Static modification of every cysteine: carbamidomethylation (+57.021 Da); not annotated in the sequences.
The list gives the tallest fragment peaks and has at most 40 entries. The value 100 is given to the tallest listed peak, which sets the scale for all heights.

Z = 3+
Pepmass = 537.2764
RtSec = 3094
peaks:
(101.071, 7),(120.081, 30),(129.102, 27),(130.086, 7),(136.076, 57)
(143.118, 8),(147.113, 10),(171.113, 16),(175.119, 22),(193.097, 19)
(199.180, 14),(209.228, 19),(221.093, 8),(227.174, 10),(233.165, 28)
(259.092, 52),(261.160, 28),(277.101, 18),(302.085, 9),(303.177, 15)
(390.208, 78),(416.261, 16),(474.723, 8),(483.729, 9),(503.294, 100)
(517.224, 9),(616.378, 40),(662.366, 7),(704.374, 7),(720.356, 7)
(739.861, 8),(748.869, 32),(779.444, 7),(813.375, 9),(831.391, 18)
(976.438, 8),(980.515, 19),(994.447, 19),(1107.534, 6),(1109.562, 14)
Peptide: IGSDKEGGSYLLSQR (99%)
Modifications: none
Calculated monoisotopic mass: 1608.8107 Da
Bond coverage: 10 of 14
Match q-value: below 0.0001
Peak labels: 101.071 immonium Q | 136.076 immonium Y | 143.118 a2 | 171.113 b2 | 175.119 y1 | 199.180 internal LL-CO | 227.174 internal LL | 303.177 y2 | 390.208 y3 | 503.294 y4 | 616.378 y5 | 720.356 y13(2+) | 739.861 y14-H2O(2+) | 748.869 y14(2+) | 779.444 y6 | 813.375 b9-H2O | 831.391 b9 | 976.438 b10-H2O | 980.515 y9 | 994.447 b10 | 1107.534 b11 | 1109.562 y10

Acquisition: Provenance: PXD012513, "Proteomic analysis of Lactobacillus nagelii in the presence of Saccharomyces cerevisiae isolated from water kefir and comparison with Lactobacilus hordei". The sample: organism: Liquorilactobacillus hordei; strain: TMW 1.1822; material: whole culture cells; treatment: none (single culture); time: 10 hour; medium: water kefir medium. The proteins had been digested by trypsin. Fragmentation: HCD; instrument: Q Exactive HF.